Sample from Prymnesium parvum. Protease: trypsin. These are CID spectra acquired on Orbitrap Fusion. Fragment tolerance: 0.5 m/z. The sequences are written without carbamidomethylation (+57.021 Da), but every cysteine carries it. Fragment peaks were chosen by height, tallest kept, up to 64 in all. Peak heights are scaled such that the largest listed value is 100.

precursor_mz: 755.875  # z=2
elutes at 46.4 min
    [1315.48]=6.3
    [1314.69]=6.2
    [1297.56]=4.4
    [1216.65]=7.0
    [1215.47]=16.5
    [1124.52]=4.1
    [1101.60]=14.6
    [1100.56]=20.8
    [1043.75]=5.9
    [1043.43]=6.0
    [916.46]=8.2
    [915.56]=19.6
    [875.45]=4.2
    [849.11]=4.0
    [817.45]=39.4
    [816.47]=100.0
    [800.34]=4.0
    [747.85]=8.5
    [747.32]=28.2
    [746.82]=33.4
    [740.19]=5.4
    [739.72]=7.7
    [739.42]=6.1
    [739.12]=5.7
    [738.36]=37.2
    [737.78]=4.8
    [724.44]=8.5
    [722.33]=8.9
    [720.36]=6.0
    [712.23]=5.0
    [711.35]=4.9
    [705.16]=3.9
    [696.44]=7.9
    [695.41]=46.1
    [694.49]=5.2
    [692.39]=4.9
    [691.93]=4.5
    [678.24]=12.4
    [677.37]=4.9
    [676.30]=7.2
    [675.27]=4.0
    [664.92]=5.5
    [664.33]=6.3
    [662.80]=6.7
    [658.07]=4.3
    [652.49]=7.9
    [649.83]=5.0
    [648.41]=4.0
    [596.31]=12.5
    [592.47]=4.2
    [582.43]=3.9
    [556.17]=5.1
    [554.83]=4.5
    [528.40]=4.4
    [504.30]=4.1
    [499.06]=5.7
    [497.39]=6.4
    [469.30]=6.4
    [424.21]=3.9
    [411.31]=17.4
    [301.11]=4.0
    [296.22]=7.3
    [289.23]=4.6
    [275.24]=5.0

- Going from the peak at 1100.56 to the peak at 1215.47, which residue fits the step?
  Difference 114.91, in line with aspartate (D) (residue mass 115.03).

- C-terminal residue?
  Arginine [R].

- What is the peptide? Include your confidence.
  PVVDGQVPNTEEAR (confidence 0.99)

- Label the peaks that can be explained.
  {"296.22": "b3", "411.31": "b4", "504.30": "y4", "596.31": "b6", "678.24": "b7-NH3", "695.41": "b7", "696.44": "b7+i", "746.82": "prec-H2O²⁺", "816.47": "y7", "817.45": "y7+i", "915.56": "y8", "916.46": "y8+i", "1100.56": "y10", "1101.60": "y10+i", "1215.47": "y11", "1216.65": "y11+i", "1297.56": "y12-NH3", "1314.69": "y12"}

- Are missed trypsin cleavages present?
  No.